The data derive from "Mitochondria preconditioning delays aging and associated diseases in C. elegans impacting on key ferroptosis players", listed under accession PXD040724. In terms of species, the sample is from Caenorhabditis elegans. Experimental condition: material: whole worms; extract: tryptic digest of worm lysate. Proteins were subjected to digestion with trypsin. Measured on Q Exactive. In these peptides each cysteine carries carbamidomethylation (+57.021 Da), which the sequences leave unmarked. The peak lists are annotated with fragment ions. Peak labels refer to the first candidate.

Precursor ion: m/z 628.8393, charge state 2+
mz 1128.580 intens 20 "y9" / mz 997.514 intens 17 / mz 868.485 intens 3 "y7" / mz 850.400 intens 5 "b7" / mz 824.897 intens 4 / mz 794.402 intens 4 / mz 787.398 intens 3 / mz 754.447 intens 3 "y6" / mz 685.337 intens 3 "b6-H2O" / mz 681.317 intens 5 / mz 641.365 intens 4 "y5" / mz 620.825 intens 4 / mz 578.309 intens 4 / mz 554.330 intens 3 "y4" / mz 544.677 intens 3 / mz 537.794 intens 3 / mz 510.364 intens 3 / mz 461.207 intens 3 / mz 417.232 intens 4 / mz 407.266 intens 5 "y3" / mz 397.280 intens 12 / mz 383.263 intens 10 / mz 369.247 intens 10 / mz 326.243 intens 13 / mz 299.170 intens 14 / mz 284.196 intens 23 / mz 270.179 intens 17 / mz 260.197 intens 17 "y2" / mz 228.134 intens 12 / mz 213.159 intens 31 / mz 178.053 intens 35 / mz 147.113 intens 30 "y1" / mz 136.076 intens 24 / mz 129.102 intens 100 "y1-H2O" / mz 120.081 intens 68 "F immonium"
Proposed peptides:
  KMENISFFLK [99%]
Theoretical neutral mass: 1255.6635 Da
Backbone bonds with an ion: 8 of 9
Organism: Caenorhabditis elegans
Order not shown by the fragments: M2-E3